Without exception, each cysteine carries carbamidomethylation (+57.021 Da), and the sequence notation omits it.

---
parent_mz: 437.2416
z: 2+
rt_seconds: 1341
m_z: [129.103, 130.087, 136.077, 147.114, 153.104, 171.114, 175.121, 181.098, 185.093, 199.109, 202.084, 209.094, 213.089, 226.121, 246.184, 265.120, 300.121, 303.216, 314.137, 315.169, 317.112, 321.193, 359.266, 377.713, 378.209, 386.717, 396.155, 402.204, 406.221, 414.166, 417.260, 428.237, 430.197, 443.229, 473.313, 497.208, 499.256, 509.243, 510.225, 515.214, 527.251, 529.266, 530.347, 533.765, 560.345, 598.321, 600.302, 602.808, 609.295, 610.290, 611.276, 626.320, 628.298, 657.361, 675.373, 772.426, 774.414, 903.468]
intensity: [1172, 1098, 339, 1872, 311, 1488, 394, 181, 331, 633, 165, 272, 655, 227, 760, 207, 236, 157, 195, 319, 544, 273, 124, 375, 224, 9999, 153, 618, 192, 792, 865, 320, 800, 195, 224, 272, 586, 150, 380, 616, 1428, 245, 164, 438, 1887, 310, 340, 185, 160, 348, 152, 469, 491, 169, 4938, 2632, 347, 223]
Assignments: y1 at 147.114, y2 at 246.184, y3 at 359.266, y4 at 473.313, y5 at 560.345, y6 at 675.373, y7 at 772.426, y7²⁺ at 386.717, b2 at 199.109, b3 at 314.137, b5 at 515.214, b6 at 628.298, y1-H2O at 129.103, y1-NH3 at 130.087, y6-H2O at 657.361, y7-H2O²⁺ at 377.713, b2-H2O at 181.098, b5-H2O at 497.208, b6-H2O at 610.290, b6-NH3 at 611.276, a2 at 171.114, a6 at 600.302, prec-H2O²⁺ at 428.237, PD-CO internal at 185.093, SN internal at 202.084, PD internal at 213.089, PDS internal at 300.121, SNI internal at 315.169, DSN internal at 317.112, PDSN internal at 414.166, DSNI internal at 430.197, PDSNI internal at 527.251, PDSNIV internal at 626.320
Putative peptide: TPDSNIVK - 99%
Modified residues: none
Chemical formula: C37H64N10O14
Calculated monoisotopic mass: 872.4603 Da
Precursor error: +9.5 ppm
Intensity explained: 83%
Protein match: E3 ubiquitin-protein ligase SMURF2 (SMURF2, Q9HAU4)
Residues: 647-654
Precursor neutral mass: 872.469 Da
Residues the ladder does not order: none

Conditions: The sample originates from Homo sapiens. The fragmentation method was HCD.